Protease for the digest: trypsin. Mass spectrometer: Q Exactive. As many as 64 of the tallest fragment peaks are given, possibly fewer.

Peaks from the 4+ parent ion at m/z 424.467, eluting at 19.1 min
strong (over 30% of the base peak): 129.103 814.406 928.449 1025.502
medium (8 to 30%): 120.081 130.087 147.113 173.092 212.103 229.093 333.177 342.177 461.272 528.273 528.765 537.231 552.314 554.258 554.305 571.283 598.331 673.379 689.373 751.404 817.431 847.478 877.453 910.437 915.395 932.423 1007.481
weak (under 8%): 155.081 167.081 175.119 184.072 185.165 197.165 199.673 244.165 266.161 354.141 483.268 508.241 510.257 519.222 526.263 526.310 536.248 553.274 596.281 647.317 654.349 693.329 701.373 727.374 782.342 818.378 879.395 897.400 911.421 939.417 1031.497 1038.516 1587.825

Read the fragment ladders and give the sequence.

Precursor at m/z 424.467 and 4+, hence neutral mass 1693.839 Da.

y series, C-terminal residue first, counted from water plus a proton (19.018):
y1 147.113: +128.095 = K
y 333.177: +186.064 = a gap (could be W, or A + D, or E + G, in either order)
y 461.272: +128.095 = K
y 598.331: +137.059 = H
y 727.374: +129.043 = E
y 814.406: +87.032 = S
y 928.449: +114.043 = N
y 1025.502: +97.053 = P
Delta (MH+ - last y): 669.34 = a gap (residues unknown)

b series, read from the N-terminus, beginning at a proton (1.007):
b2 229.093: +228.086 = a gap (could be M + P, or N + N, in either order)
b3 342.177: +113.084 = L/I
b 571.283: +229.106 = a gap (could be Q + T, in either order)

Joining the ladders at b 571.283 and y 1025.502: 99.07 = V

These singly charged ions give only part of the sequence: [228.086]L[229.106]VPNSEHK[186.064]K. L stands for leucine or isoleucine, which have the same mass.

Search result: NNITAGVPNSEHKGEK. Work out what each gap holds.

- NN: calculated 228.086, observed 228.086
- TAG: calculated 229.106, observed 229.106
- GE: calculated 186.064, observed 186.064
Calculated mass 1693.838 Da; observed 1693.839 Da.

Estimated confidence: near certain, 99%
Peaks accounted for: y1-18 at 129.103, y1-17 at 130.087, y1 at 147.113, TA-18 internal at 155.081, TA internal at 173.092, PN internal at 212.103, b2 at 229.093, HK internal at 266.161, y3 at 333.177, b3 at 342.177, SEH internal at 354.141, y4 at 461.272, b6-18 at 553.274, b6-17 at 554.258, b6 at 571.283, y5 at 598.331, PNSEHK internal at 693.329, y6 at 727.374, y7 at 814.406, y8-18 at 910.437, y8-17 at 911.421, y8 at 928.449, y9 at 1025.502